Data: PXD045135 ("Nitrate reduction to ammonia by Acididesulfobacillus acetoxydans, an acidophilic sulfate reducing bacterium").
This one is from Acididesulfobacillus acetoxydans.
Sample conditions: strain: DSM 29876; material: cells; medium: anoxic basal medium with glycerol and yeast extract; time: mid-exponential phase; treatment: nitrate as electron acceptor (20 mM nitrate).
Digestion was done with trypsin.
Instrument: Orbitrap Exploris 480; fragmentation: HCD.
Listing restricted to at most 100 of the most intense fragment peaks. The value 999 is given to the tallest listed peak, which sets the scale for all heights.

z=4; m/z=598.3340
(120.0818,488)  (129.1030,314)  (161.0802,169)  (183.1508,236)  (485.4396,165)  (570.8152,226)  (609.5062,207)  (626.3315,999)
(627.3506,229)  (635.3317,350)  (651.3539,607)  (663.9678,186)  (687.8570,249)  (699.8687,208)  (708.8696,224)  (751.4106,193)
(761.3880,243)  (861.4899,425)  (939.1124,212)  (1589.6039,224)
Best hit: KLQDQTHGFLTFIPLPFYPK [tentative, 60%]
Annotated peaks: [(651.3539, "y5"), (861.4899, "y7"), (635.3317, "b11++"), (708.8696, "b12++"), (129.1030, "y1-H2O"), (626.3315, "b11-H2O++"), (699.8687, "b12-H2O++"), (120.0818, "F immonium")]